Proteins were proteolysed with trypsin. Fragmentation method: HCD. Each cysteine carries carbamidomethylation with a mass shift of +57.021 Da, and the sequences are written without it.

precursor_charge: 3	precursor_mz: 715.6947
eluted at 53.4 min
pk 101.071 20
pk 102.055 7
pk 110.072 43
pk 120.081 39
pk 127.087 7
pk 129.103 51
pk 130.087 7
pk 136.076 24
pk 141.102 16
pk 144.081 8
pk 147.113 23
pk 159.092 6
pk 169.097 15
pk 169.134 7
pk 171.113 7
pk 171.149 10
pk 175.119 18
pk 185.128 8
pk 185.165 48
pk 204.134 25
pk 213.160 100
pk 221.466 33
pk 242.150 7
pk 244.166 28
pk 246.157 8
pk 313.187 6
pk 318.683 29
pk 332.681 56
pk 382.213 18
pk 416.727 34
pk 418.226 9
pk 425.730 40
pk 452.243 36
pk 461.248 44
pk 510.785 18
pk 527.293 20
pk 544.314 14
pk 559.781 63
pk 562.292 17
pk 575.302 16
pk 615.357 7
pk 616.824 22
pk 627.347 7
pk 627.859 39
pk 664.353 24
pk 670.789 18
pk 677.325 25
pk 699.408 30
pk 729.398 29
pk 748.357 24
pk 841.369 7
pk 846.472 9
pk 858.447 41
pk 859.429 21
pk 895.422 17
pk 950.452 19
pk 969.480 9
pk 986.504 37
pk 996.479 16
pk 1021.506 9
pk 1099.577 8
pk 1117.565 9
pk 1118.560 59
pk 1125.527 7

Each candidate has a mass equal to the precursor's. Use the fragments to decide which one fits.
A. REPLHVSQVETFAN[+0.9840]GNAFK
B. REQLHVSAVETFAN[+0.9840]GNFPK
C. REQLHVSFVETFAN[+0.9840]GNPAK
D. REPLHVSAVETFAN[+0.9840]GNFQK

(B)
In terms of matched b and y ions, the counts are 1 for A, 16 for B, 6 for C and 1 for D.

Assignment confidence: near certain
Matched peaks: 147.11 y1 +K | 244.17 y2 +P | 562.29 y5 +GNF | 677.33 y6 +N[+0.9840] | 748.36 y7 +A | 895.42 y8 +F | 996.48 y9 +T | 1125.53 y10 +E | 527.29 b4 | 664.35 b5 +H | 332.68 b5^2+ | 382.21 b6^2+ +V | 425.73 b7^2+ +S | 461.25 b8^2+ +A | 510.79 b9^2+ +V | 575.30 b10^2+ +E | 129.10 y1-18 | 130.09 y1-17 | 416.73 b7-18^2+ | 452.24 b8-18^2+ | 616.82 b11-18^2+ | 101.07 immonium Q | 102.06 immonium E | 110.07 immonium H | 120.08 immonium F
Probable second peptide in the scan: IADQCPSSLAIQENANALAR (3+), giving 175.12 y1 | 185.13 b2 | 246.16 y2 | 615.36 y6 | 729.40 y7 | 858.45 y8 | 986.50 y9